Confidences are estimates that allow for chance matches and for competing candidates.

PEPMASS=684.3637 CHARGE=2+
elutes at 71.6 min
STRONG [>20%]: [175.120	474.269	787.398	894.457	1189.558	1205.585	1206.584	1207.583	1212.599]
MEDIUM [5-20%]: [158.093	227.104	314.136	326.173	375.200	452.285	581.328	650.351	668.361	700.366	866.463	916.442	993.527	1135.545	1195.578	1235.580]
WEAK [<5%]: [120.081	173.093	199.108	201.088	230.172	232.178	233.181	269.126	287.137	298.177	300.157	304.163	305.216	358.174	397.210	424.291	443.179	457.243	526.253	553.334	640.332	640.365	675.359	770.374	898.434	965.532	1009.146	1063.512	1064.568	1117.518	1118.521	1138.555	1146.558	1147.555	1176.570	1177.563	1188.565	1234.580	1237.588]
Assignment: (tmtpro)-FESPEVAER
Est. probability: 99%
PTMs: a TMTpro tag on the N-terminus
Molecular formula: C54[13C]7H95N13[15N]2O20
Theoretical neutral mass: 1366.7053 Da
Protein match: Heterogeneous nuclear ribonucleoprotein M (Hnrnpm, Q9D0E1)
Location: 698-706
Taxon: Mus musculus
Residues the ladder does not order: P4-E5
Ions assigned:
120.081: imm F
158.093: y1-NH3
173.093: int AE-CO
175.120: y1
199.108: int PE-CO
201.088: int AE
227.104: int PE
287.137: y2-NH3
300.157: int EVA
304.163: y2
305.216: intact tag
314.136: int ESP
326.173: int PEV
358.174: y3-NH3
375.200: y3
397.210: int PEVA
424.291: a1
443.179: int ESPE
452.285: b1
457.243: y4-NH3
474.269: y4
526.253: int PEVAE
553.334: a2
581.328: b2
640.365: a3
650.351: b3-H2O
668.361: b3
675.359: p-H2O²⁺
700.366: y6
770.374: y7-NH3
787.398: y7
866.463: a5
894.457: b5
898.434: y8-H2O
916.442: y8
965.532: a6
993.527: b6
1064.568: b7

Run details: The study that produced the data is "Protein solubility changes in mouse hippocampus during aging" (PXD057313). organism=Mus musculus. Sample conditions: run type: fraction series; material: hippocampus; fraction: 27. Enzyme: trypsin. The fragmentation method was HCD, and the measurements were made on Orbitrap Exploris 480.